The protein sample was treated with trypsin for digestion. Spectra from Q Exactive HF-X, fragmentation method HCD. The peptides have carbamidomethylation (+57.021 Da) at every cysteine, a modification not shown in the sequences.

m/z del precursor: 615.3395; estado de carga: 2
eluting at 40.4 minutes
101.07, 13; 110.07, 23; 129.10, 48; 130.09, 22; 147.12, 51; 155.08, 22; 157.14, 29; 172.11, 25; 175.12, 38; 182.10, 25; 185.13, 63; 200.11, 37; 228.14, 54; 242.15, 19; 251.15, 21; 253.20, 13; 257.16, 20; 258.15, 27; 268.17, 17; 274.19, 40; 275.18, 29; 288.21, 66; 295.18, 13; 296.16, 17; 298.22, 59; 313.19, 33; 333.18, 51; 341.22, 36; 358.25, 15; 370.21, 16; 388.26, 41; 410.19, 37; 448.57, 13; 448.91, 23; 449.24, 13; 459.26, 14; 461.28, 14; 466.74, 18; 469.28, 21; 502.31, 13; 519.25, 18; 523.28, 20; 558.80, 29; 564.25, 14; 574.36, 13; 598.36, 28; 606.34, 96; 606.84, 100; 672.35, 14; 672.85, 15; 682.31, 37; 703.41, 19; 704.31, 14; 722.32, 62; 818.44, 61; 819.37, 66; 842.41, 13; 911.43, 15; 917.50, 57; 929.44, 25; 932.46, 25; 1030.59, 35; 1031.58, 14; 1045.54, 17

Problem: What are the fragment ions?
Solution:
- y1 +K, 147.12
- y3 +GE, 333.18
- y5 +AD, 519.25
- y6 +Y, 682.31
- y7 +H, 819.37
- y7++, 410.19
- y8 +I, 932.46
- y8++, 466.74
- y9 +L, 1045.54
- y9++, 523.28
- y10++ +A, 558.80
- b2 +IA, 185.13
- b3 +L, 298.22
- y1-H2O, 129.10
- y1-NH3, 130.09
- y2-H2O, 258.15
- a2, 157.14
- H immonium, 110.07

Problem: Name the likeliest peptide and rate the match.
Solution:
1) IALIHYADGEK (near certain)